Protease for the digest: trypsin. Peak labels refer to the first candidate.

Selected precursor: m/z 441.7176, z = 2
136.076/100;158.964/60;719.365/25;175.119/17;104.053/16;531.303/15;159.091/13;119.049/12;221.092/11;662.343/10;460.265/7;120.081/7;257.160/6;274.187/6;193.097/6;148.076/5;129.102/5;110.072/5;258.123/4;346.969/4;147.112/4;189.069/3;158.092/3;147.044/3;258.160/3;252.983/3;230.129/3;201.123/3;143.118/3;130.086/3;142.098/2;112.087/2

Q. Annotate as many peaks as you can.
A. y1 +R = 175.12; y2 +V = 274.19; y3 +W = 460.27; y4 +A = 531.30; y5 +M = 662.34; y6 +G = 719.37; b2 +YG = 221.09; y1-NH3 = 158.09; y2-NH3 = 257.16; a2 = 193.10; internal GM = 189.07; internal AW-CO = 230.13; internal AW = 258.12; imm. M = 104.05; imm. R-NH3 = 112.09; imm. Y = 136.08; imm. W = 159.09

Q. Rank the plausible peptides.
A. YGMAWVR
Match probability: 0.99
Not ruled out: -

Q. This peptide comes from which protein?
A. Ig-like domain-containing protein (A0ABK0MAH1), residues 51 to 57; number of other genes with the same peptide: 5.